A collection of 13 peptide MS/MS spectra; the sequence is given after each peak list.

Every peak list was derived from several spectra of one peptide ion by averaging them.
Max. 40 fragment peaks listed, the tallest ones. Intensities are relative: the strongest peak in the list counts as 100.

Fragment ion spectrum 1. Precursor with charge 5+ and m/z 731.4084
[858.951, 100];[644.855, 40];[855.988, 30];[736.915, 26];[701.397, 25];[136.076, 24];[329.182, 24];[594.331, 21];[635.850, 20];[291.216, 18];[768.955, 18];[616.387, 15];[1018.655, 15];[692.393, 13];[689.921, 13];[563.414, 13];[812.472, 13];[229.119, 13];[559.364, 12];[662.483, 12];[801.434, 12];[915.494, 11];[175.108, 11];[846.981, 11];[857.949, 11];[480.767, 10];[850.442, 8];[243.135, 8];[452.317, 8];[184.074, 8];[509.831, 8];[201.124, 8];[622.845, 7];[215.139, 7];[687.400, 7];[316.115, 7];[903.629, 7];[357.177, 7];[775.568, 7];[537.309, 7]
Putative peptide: [iTRAQ4plex]-EDALK[iTRAQ4plex]DLNTLAEDLLSSGTFNVDQIVK[iTRAQ4plex]K[iTRAQ4plex] (99%)
Residues whose order the peaks leave open: E1-D6, G18-T19
Peak annotations:
[858.951, 100] <b13²⁺>;[644.855, 40] <b9²⁺>;[855.988, 30] <y13²⁺>;[736.915, 26] <b11²⁺>;[701.397, 25] <b10²⁺>;[136.076, 24] <unassigned>;[329.182, 24] <int LNT>;[594.331, 21] <b8²⁺>;[635.850, 20] <b9-H2O²⁺>;[291.216, 18] <y1>;[768.955, 18] <y11²⁺>;[616.387, 15] <y8²⁺>;[1018.655, 15] <y6>;[692.393, 13] <b10-H2O²⁺>;[689.921, 13] <y9²⁺>;[563.414, 13] <y2>;[812.472, 13] <y12²⁺>;[229.119, 13] <int DL>;[559.364, 12] <y7²⁺>;[662.483, 12] <y3>;[801.434, 12] <b12²⁺>;[915.494, 11] <b14²⁺>;[175.108, 11] <unassigned>;[846.981, 11] <y13-H2O²⁺>;[857.949, 11] <unassigned>;[480.767, 10] <b6²⁺>;[850.442, 8] <b13-NH3²⁺>;[243.135, 8] <unassigned>;[452.317, 8] <y5²⁺>;[184.074, 8] <unassigned>;[509.831, 8] <y6²⁺>;[201.124, 8] <int LS>;[622.845, 7] <unassigned>;[215.139, 7] <int TL>;[687.400, 7] <unassigned>;[316.115, 7] <int AED>;[903.629, 7] <y5>;[357.177, 7] <int DQI>;[775.568, 7] <y4>;[537.309, 7] <b7²⁺>

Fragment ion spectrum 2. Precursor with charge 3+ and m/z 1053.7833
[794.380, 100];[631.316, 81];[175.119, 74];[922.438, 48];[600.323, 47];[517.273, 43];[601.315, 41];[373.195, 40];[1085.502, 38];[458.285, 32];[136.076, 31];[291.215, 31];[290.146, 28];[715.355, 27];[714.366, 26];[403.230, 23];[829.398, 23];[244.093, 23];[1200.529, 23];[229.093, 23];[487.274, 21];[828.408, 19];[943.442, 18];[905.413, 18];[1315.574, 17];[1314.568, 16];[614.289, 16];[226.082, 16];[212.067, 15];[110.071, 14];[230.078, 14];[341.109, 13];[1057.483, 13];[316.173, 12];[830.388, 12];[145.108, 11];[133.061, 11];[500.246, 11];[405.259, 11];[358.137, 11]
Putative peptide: [iTRAQ4plex]-GNGLNNNNNTSDDQDQNDYQYNNLDR (99%)
Residues whose order the peaks leave open: G1-N2, L4-N5, N8-Q16
Peak annotations:
[794.380, 100] <y6>;[631.316, 81] <y5>;[175.119, 74] <y1>;[922.438, 48] <y7>;[600.323, 47] <b5>;[517.273, 43] <y4>;[601.315, 41] <unassigned>;[373.195, 40] <b3>;[1085.502, 38] <y8>;[458.285, 32] <unassigned>;[136.076, 31] <imm(Y)>;[291.215, 31] <unassigned>;[290.146, 28] <y2>;[715.355, 27] <unassigned>;[714.366, 26] <b6>;[403.230, 23] <y3>;[829.398, 23] <unassigned>;[244.093, 23] <int DQ>;[1200.529, 23] <y9>;[229.093, 23] <int NN>;[487.274, 21] <unassigned>;[828.408, 19] <b7>;[943.442, 18] <unassigned>;[905.413, 18] <y7-NH3>;[1315.574, 17] <y10+i>;[1314.568, 16] <y10>;[614.289, 16] <y5-NH3>;[226.082, 16] <unassigned>;[212.067, 15] <unassigned>;[110.071, 14] <unassigned>;[230.078, 14] <int ND>;[341.109, 13] <unassigned>;[1057.483, 13] <unassigned>;[316.173, 12] <b2>;[830.388, 12] <unassigned>;[145.108, 11] <tag ion>;[133.061, 11] <unassigned>;[500.246, 11] <y4-NH3>;[405.259, 11] <unassigned>;[358.137, 11] <int DQN>

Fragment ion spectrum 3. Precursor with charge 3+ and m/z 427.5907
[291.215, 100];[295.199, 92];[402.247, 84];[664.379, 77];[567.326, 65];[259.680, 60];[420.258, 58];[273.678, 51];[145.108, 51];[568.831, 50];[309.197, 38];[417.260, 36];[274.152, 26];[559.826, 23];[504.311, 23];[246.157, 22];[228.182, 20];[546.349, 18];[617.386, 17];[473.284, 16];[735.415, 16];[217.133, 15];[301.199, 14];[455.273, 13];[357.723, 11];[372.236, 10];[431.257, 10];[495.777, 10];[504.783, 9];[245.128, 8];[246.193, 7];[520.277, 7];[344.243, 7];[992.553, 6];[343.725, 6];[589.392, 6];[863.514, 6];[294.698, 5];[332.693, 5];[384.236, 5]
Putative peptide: [iTRAQ4plex]-EK[iTRAQ4plex]APFEK[iTRAQ4plex] (99%)
Residues whose order the peaks leave open: none
Peak annotations:
[291.215, 100] <y1>;[295.199, 92] <unassigned>;[402.247, 84] <y2-H2O>;[664.379, 77] <y4>;[567.326, 65] <y3>;[259.680, 60] <unassigned>;[420.258, 58] <y2>;[273.678, 51] <b2²⁺>;[145.108, 51] <tag ion>;[568.831, 50] <unassigned>;[309.197, 38] <b3²⁺>;[417.260, 36] <unassigned>;[274.152, 26] <b1>;[559.826, 23] <unassigned>;[504.311, 23] <y6²⁺>;[246.157, 22] <a1>;[228.182, 20] <unassigned>;[546.349, 18] <b2>;[617.386, 17] <b3>;[473.284, 16] <unassigned>;[735.415, 16] <y5>;[217.133, 15] <int PF-CO>;[301.199, 14] <unassigned>;[455.273, 13] <unassigned>;[357.723, 11] <b4²⁺>;[372.236, 10] <unassigned>;[431.257, 10] <b5²⁺>;[495.777, 10] <b6²⁺>;[504.783, 9] <unassigned>;[245.128, 8] <int PF>;[246.193, 7] <unassigned>;[520.277, 7] <unassigned>;[344.243, 7] <int K[iTRAQ4plex]A>;[992.553, 6] <unassigned>;[343.725, 6] <unassigned>;[589.392, 6] <a3>;[863.514, 6] <unassigned>;[294.698, 5] <unassigned>;[332.693, 5] <y4²⁺>;[384.236, 5] <unassigned>

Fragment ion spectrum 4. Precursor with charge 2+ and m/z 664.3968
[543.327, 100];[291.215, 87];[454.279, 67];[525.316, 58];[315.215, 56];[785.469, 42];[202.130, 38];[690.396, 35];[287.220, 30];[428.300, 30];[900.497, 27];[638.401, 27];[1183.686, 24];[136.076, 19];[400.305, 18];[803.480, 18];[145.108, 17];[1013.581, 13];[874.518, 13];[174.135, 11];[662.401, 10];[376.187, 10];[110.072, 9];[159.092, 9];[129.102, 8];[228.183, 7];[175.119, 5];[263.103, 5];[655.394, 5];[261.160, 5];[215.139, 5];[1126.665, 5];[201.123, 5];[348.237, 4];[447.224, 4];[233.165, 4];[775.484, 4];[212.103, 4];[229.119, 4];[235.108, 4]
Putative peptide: [iTRAQ4plex]-GLLDFLAYK[iTRAQ4plex] (99%)
Residues whose order the peaks leave open: none
Peak annotations:
[543.327, 100] <b4>;[291.215, 87] <y1>;[454.279, 67] <y2>;[525.316, 58] <y3>;[315.215, 56] <b2>;[785.469, 42] <y5>;[202.130, 38] <b1>;[690.396, 35] <b5>;[287.220, 30] <a2>;[428.300, 30] <b3>;[900.497, 27] <y6>;[638.401, 27] <y4>;[1183.686, 24] <unassigned>;[136.076, 19] <imm(Y)>;[400.305, 18] <a3>;[803.480, 18] <b6>;[145.108, 17] <tag ion>;[1013.581, 13] <y7>;[874.518, 13] <b7>;[174.135, 11] <a1>;[662.401, 10] <a5>;[376.187, 10] <int LDF>;[110.072, 9] <unassigned>;[159.092, 9] <unassigned>;[129.102, 8] <unassigned>;[228.183, 7] <unassigned>;[175.119, 5] <unassigned>;[263.103, 5] <int DF>;[655.394, 5] <precursor-H2O²⁺>;[261.160, 5] <int FL>;[215.139, 5] <unassigned>;[1126.665, 5] <y8>;[201.123, 5] <int LD-CO>;[348.237, 4] <unassigned>;[447.224, 4] <int DFLA>;[233.165, 4] <int FL-CO>;[775.484, 4] <a6>;[212.103, 4] <unassigned>;[229.119, 4] <int LD>;[235.108, 4] <int AY>

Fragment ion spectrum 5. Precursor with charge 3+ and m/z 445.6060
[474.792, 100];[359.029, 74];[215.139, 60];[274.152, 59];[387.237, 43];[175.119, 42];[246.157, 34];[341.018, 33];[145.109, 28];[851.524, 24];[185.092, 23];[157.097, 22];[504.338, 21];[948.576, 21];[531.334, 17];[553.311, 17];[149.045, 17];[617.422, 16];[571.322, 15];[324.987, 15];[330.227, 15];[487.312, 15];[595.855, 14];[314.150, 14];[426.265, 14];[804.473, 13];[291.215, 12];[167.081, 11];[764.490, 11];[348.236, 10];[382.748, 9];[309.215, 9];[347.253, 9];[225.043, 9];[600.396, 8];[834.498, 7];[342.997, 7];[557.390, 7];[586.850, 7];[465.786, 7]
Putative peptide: [iTRAQ4plex]-ELPSFLGK[iTRAQ4plex]R (99%)
Residues whose order the peaks leave open: G7-K8
Peak annotations:
[474.792, 100] <y7²⁺>;[359.029, 74] <unassigned>;[215.139, 60] <unassigned>;[274.152, 59] <b1>;[387.237, 43] <b2>;[175.119, 42] <y1>;[246.157, 34] <a1>;[341.018, 33] <unassigned>;[145.109, 28] <tag ion>;[851.524, 24] <y6>;[185.092, 23] <int PS>;[157.097, 22] <int PS-CO>;[504.338, 21] <y3>;[948.576, 21] <y7>;[531.334, 17] <y8²⁺>;[553.311, 17] <b4-H2O>;[149.045, 17] <unassigned>;[617.422, 16] <y4>;[571.322, 15] <b4>;[324.987, 15] <unassigned>;[330.227, 15] <int GK[iTRAQ4plex]>;[487.312, 15] <y3-NH3>;[595.855, 14] <unassigned>;[314.150, 14] <unassigned>;[426.265, 14] <y6²⁺>;[804.473, 13] <unassigned>;[291.215, 12] <unassigned>;[167.081, 11] <int PS-H2O>;[764.490, 11] <y5>;[348.236, 10] <unassigned>;[382.748, 9] <y5²⁺>;[309.215, 9] <y4²⁺>;[347.253, 9] <unassigned>;[225.043, 9] <unassigned>;[600.396, 8] <y4-NH3>;[834.498, 7] <y6-NH3>;[342.997, 7] <unassigned>;[557.390, 7] <unassigned>;[586.850, 7] <unassigned>;[465.786, 7] <y7-H2O²⁺>

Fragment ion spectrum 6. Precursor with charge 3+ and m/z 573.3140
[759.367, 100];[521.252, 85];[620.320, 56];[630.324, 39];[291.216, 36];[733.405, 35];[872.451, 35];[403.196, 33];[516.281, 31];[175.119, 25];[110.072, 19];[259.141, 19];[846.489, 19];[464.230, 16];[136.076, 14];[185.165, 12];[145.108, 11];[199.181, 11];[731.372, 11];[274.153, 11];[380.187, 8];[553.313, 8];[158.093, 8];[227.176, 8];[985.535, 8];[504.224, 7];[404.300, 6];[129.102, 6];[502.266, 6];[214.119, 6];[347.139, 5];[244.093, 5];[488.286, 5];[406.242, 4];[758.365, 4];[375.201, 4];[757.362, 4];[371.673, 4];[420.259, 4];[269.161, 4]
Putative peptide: [iTRAQ4plex]-EEINEIILVGGMTR (99%)
Residues whose order the peaks leave open: G11-T13
Peak annotations:
[759.367, 100] <b5>;[521.252, 85] <y5>;[620.320, 56] <y6>;[630.324, 39] <b4>;[291.216, 36] <unassigned>;[733.405, 35] <y7>;[872.451, 35] <b6>;[403.196, 33] <b2>;[516.281, 31] <b3>;[175.119, 25] <y1>;[110.072, 19] <unassigned>;[259.141, 19] <y2-NH3>;[846.489, 19] <y8>;[464.230, 16] <y4>;[136.076, 14] <unassigned>;[185.165, 12] <unassigned>;[145.108, 11] <tag ion>;[199.181, 11] <int II-CO>;[731.372, 11] <a5>;[274.153, 11] <b1>;[380.187, 8] <unassigned>;[553.313, 8] <unassigned>;[158.093, 8] <y1-NH3>;[227.176, 8] <int II>;[985.535, 8] <b7>;[504.224, 7] <y5-NH3>;[404.300, 6] <unassigned>;[129.102, 6] <unassigned>;[502.266, 6] <unassigned>;[214.119, 6] <int VGG>;[347.139, 5] <int GGMT>;[244.093, 5] <int NE>;[488.286, 5] <a3>;[406.242, 4] <unassigned>;[758.365, 4] <unassigned>;[375.201, 4] <a2>;[757.362, 4] <unassigned>;[371.673, 4] <unassigned>;[420.259, 4] <unassigned>;[269.161, 4] <unassigned>

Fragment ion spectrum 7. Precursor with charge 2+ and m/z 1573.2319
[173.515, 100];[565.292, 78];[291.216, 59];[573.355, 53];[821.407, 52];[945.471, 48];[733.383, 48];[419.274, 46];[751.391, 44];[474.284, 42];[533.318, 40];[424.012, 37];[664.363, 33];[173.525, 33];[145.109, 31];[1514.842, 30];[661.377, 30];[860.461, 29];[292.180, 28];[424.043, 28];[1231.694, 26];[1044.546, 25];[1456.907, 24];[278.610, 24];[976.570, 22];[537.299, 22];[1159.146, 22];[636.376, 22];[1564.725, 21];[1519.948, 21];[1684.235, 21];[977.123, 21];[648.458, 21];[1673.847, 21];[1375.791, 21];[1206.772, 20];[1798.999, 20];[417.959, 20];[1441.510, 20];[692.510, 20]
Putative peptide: [iTRAQ4plex]-FLC[Carbamidomethyl]VSHGVGSAGC[Carbamidomethyl]AVC[Carbamidomethyl]FEELC[Carbamidomethyl]QNGAK[iTRAQ4plex] (90%)
From protein: Purine nucleoside phosphorylase (PNP, Q8I3X4)
Residues whose order the peaks leave open: L2-C3, H6-G7, G9-L20, G24-A25
Peak annotations:
[173.515, 100] <unassigned>;[565.292, 78] <b3>;[291.216, 59] <y1>;[573.355, 53] <unassigned>;[821.407, 52] <y6>;[945.471, 48] <b7>;[733.383, 48] <b5-H2O>;[419.274, 46] <y3>;[751.391, 44] <b5>;[474.284, 42] <unassigned>;[533.318, 40] <y4>;[424.012, 37] <unassigned>;[664.363, 33] <b4>;[173.525, 33] <unassigned>;[145.109, 31] <tag ion>;[1514.842, 30] <unassigned>;[661.377, 30] <y5>;[860.461, 29] <unassigned>;[292.180, 28] <b1>;[424.043, 28] <unassigned>;[1231.694, 26] <unassigned>;[1044.546, 25] <b8>;[1456.907, 24] <unassigned>;[278.610, 24] <unassigned>;[976.570, 22] <unassigned>;[537.299, 22] <a3>;[1159.146, 22] <unassigned>;[636.376, 22] <a4>;[1564.725, 21] <precursor-NH3²⁺>;[1519.948, 21] <unassigned>;[1684.235, 21] <unassigned>;[977.123, 21] <unassigned>;[648.458, 21] <unassigned>;[1673.847, 21] <unassigned>;[1375.791, 21] <unassigned>;[1206.772, 20] <unassigned>;[1798.999, 20] <unassigned>;[417.959, 20] <unassigned>;[1441.510, 20] <unassigned>;[692.510, 20] <unassigned>

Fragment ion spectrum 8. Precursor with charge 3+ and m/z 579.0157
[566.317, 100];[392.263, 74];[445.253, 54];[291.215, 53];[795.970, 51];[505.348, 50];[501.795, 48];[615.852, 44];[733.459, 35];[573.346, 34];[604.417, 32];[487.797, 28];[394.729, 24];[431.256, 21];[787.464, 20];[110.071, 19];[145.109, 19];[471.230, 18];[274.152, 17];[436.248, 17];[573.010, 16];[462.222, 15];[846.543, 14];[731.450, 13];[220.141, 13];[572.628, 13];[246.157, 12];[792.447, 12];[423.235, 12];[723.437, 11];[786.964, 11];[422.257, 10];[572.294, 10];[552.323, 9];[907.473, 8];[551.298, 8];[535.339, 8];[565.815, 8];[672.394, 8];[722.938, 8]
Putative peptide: [iTRAQ4plex]-EQNK[iTRAQ4plex]TIEVITK[iTRAQ4plex] (99%)
From protein: Triosephosphate isomerase (TPI, Q7KQM0)
Residues whose order the peaks leave open: Q2-K4
Peak annotations:
[566.317, 100] <b7²⁺>;[392.263, 74] <y2>;[445.253, 54] <b5²⁺>;[291.215, 53] <y1>;[795.970, 51] <unassigned>;[505.348, 50] <y3>;[501.795, 48] <b6²⁺>;[615.852, 44] <b8²⁺>;[733.459, 35] <y5>;[573.346, 34] <precursor-NH3³⁺>;[604.417, 32] <y4>;[487.797, 28] <unassigned>;[394.729, 24] <b4²⁺>;[431.256, 21] <unassigned>;[787.464, 20] <unassigned>;[110.071, 19] <unassigned>;[145.109, 19] <tag ion>;[471.230, 18] <unassigned>;[274.152, 17] <b1>;[436.248, 17] <b5-H2O²⁺>;[573.010, 16] <precursor-H2O³⁺>;[462.222, 15] <unassigned>;[846.543, 14] <y6>;[731.450, 13] <y10²⁺>;[220.141, 13] <unassigned>;[572.628, 13] <unassigned>;[246.157, 12] <a1>;[792.447, 12] <unassigned>;[423.235, 12] <unassigned>;[723.437, 11] <unassigned>;[786.964, 11] <unassigned>;[422.257, 10] <unassigned>;[572.294, 10] <unassigned>;[552.323, 9] <unassigned>;[907.473, 8] <unassigned>;[551.298, 8] <unassigned>;[535.339, 8] <unassigned>;[565.815, 8] <unassigned>;[672.394, 8] <b9²⁺>;[722.938, 8] <unassigned>

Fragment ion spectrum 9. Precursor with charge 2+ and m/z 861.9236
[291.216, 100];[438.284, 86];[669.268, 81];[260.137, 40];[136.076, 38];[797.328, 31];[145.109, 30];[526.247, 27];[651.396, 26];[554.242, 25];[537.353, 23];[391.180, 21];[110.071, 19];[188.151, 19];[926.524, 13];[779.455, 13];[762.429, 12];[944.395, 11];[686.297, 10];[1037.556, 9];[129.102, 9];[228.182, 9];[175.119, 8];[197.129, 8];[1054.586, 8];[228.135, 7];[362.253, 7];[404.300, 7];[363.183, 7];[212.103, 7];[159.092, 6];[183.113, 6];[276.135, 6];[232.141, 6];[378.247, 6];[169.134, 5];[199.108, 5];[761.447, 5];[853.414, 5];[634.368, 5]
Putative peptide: [iTRAQ4plex]-DMYDQFQNVFK[iTRAQ4plex] (99%)
Residues whose order the peaks leave open: none
Peak annotations:
[291.216, 100] <y1>;[438.284, 86] <y2>;[669.268, 81] <b4>;[260.137, 40] <b1>;[136.076, 38] <imm(Y)>;[797.328, 31] <b5>;[145.109, 30] <tag ion>;[526.247, 27] <a3>;[651.396, 26] <y4>;[554.242, 25] <b3>;[537.353, 23] <y3>;[391.180, 21] <b2>;[110.071, 19] <unassigned>;[188.151, 19] <unassigned>;[926.524, 13] <y6>;[779.455, 13] <y5>;[762.429, 12] <y5-NH3>;[944.395, 11] <b6>;[686.297, 10] <unassigned>;[1037.556, 9] <y7-NH3>;[129.102, 9] <unassigned>;[228.182, 9] <unassigned>;[175.119, 8] <unassigned>;[197.129, 8] <unassigned>;[1054.586, 8] <y7>;[228.135, 7] <unassigned>;[362.253, 7] <unassigned>;[404.300, 7] <unassigned>;[363.183, 7] <a2>;[212.103, 7] <unassigned>;[159.092, 6] <unassigned>;[183.113, 6] <unassigned>;[276.135, 6] <int QF>;[232.141, 6] <a1>;[378.247, 6] <unassigned>;[169.134, 5] <unassigned>;[199.108, 5] <unassigned>;[761.447, 5] <unassigned>;[853.414, 5] <precursor-NH3²⁺>;[634.368, 5] <y4-NH3>

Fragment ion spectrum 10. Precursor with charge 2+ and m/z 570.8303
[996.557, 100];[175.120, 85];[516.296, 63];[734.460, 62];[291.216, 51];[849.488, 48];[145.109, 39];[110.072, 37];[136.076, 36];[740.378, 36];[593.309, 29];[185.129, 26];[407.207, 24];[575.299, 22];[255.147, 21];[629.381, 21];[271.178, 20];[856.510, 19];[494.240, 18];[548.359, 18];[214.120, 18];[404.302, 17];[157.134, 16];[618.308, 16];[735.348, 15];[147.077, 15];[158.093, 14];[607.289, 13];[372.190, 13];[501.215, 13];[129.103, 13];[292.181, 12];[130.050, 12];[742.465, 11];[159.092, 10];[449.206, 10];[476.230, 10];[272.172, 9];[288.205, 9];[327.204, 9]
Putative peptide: [iTRAQ4plex]-FDSVFILR (99%)
Residues whose order the peaks leave open: none
Peak annotations:
[996.557, 100] <unassigned>;[175.120, 85] <y1>;[516.296, 63] <unassigned>;[734.460, 62] <y6>;[291.216, 51] <unassigned>;[849.488, 48] <y7>;[145.109, 39] <tag ion>;[110.072, 37] <unassigned>;[136.076, 36] <unassigned>;[740.378, 36] <b5>;[593.309, 29] <b4>;[185.129, 26] <unassigned>;[407.207, 24] <b2>;[575.299, 22] <b4-H2O>;[255.147, 21] <unassigned>;[629.381, 21] <unassigned>;[271.178, 20] <y2-NH3>;[856.510, 19] <unassigned>;[494.240, 18] <b3>;[548.359, 18] <y4>;[214.120, 18] <unassigned>;[404.302, 17] <unassigned>;[157.134, 16] <unassigned>;[618.308, 16] <unassigned>;[735.348, 15] <unassigned>;[147.077, 15] <unassigned>;[158.093, 14] <y1-NH3>;[607.289, 13] <unassigned>;[372.190, 13] <unassigned>;[501.215, 13] <unassigned>;[129.103, 13] <unassigned>;[292.181, 12] <b1>;[130.050, 12] <unassigned>;[742.465, 11] <unassigned>;[159.092, 10] <unassigned>;[449.206, 10] <int DSVF>;[476.230, 10] <b3-H2O>;[272.172, 9] <unassigned>;[288.205, 9] <y2>;[327.204, 9] <unassigned>

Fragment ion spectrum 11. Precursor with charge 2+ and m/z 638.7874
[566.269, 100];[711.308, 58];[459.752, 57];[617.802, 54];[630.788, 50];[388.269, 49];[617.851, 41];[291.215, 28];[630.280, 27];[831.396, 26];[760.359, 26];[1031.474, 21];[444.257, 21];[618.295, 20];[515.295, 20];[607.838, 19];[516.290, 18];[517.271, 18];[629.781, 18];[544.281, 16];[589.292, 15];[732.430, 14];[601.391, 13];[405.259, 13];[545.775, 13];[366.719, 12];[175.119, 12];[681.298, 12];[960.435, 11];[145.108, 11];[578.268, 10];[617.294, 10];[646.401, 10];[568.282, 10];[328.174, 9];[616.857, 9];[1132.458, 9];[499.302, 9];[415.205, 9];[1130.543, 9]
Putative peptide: [iTRAQ4plex]-GGSSYDYNNR (90%)
Residues whose order the peaks leave open: G1-Y5, Y7-N9
Peak annotations:
[566.269, 100] <y4>;[711.308, 58] <b6>;[459.752, 57] <unassigned>;[617.802, 54] <unassigned>;[630.788, 50] <unassigned>;[388.269, 49] <unassigned>;[617.851, 41] <unassigned>;[291.215, 28] <unassigned>;[630.280, 27] <precursor-NH3²⁺>;[831.396, 26] <unassigned>;[760.359, 26] <unassigned>;[1031.474, 21] <unassigned>;[444.257, 21] <unassigned>;[618.295, 20] <unassigned>;[515.295, 20] <unassigned>;[607.838, 19] <unassigned>;[516.290, 18] <unassigned>;[517.271, 18] <unassigned>;[629.781, 18] <precursor-H2O²⁺>;[544.281, 16] <unassigned>;[589.292, 15] <unassigned>;[732.430, 14] <unassigned>;[601.391, 13] <unassigned>;[405.259, 13] <unassigned>;[545.775, 13] <unassigned>;[366.719, 12] <unassigned>;[175.119, 12] <y1>;[681.298, 12] <y5>;[960.435, 11] <unassigned>;[145.108, 11] <tag ion>;[578.268, 10] <b5-H2O>;[617.294, 10] <unassigned>;[646.401, 10] <unassigned>;[568.282, 10] <unassigned>;[328.174, 9] <b3-H2O>;[616.857, 9] <unassigned>;[1132.458, 9] <unassigned>;[499.302, 9] <unassigned>;[415.205, 9] <b4-H2O>;[1130.543, 9] <unassigned>

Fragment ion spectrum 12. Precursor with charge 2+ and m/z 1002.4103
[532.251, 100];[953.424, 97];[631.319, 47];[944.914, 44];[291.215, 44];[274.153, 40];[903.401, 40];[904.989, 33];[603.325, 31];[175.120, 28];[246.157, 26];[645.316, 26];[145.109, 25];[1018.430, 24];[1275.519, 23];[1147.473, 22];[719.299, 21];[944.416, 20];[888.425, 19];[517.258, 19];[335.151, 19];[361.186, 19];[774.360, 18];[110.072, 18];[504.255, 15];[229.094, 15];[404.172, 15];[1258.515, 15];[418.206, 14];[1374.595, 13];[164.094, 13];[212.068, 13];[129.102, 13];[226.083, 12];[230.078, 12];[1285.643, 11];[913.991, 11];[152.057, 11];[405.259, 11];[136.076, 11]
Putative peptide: [iTRAQ4plex]-ESGNVQEDEEQLS[Phospho]C[Carbamidomethyl]R (99%)
Residues whose order the peaks leave open: Q6-E7, D8-S13
Peak annotations:
[532.251, 100] <b4>;[953.424, 97] <precursor-H3PO4²⁺>;[631.319, 47] <b5>;[944.914, 44] <unassigned>;[291.215, 44] <unassigned>;[274.153, 40] <b1>;[903.401, 40] <y7-H3PO4>;[904.989, 33] <unassigned>;[603.325, 31] <a5>;[175.120, 28] <y1>;[246.157, 26] <a1>;[645.316, 26] <y5-H3PO4>;[145.109, 25] <tag ion>;[1018.430, 24] <y8-H3PO4>;[1275.519, 23] <unassigned>;[1147.473, 22] <y9-H3PO4>;[719.299, 21] <unassigned>;[944.416, 20] <unassigned>;[888.425, 19] <b7>;[517.258, 19] <y4-H3PO4>;[335.151, 19] <y2>;[361.186, 19] <b2>;[774.360, 18] <y6-H3PO4>;[110.072, 18] <unassigned>;[504.255, 15] <a4>;[229.094, 15] <unassigned>;[404.172, 15] <y3-H3PO4>;[1258.515, 15] <unassigned>;[418.206, 14] <b3>;[1374.595, 13] <y11-H3PO4>;[164.094, 13] <unassigned>;[212.068, 13] <unassigned>;[129.102, 13] <unassigned>;[226.083, 12] <unassigned>;[230.078, 12] <unassigned>;[1285.643, 11] <unassigned>;[913.991, 11] <unassigned>;[152.057, 11] <unassigned>;[405.259, 11] <unassigned>;[136.076, 11] <unassigned>

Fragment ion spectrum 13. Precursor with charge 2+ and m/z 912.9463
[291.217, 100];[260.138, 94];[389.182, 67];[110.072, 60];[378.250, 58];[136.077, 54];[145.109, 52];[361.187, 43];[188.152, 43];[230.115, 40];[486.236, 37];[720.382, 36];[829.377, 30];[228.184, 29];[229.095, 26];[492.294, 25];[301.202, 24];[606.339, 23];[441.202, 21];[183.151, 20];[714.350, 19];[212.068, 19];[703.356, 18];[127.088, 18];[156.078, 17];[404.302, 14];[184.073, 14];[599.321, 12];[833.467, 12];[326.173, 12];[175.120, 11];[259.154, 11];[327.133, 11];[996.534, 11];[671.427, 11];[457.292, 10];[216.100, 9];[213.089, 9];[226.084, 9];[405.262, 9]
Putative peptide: [iTRAQ4plex]-DEPIDDYINNNSK[iTRAQ4plex] (99%)
Residues whose order the peaks leave open: none
Peak annotations:
[291.217, 100] <y1>;[260.138, 94] <b1>;[389.182, 67] <b2>;[110.072, 60] <unassigned>;[378.250, 58] <y2>;[136.077, 54] <imm(Y)>;[145.109, 52] <tag ion>;[361.187, 43] <a2>;[188.152, 43] <unassigned>;[230.115, 40] <unassigned>;[486.236, 37] <b3>;[720.382, 36] <y5>;[829.377, 30] <b6>;[228.184, 29] <unassigned>;[229.095, 26] <int NN>;[492.294, 25] <y3>;[301.202, 24] <unassigned>;[606.339, 23] <y4>;[441.202, 21] <int PIDD>;[183.151, 20] <unassigned>;[714.350, 19] <b5>;[212.068, 19] <unassigned>;[703.356, 18] <y5-NH3>;[127.088, 18] <unassigned>;[156.078, 17] <unassigned>;[404.302, 14] <unassigned>;[184.073, 14] <unassigned>;[599.321, 12] <b4>;[833.467, 12] <y6>;[326.173, 12] <int PID>;[175.120, 11] <unassigned>;[259.154, 11] <unassigned>;[327.133, 11] <unassigned>;[996.534, 11] <y7>;[671.427, 11] <unassigned>;[457.292, 10] <unassigned>;[216.100, 9] <unassigned>;[213.089, 9] <unassigned>;[226.084, 9] <unassigned>;[405.262, 9] <unassigned>

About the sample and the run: The sample comes from Plasmodium falciparum. The data were collected using HCD fragmentation.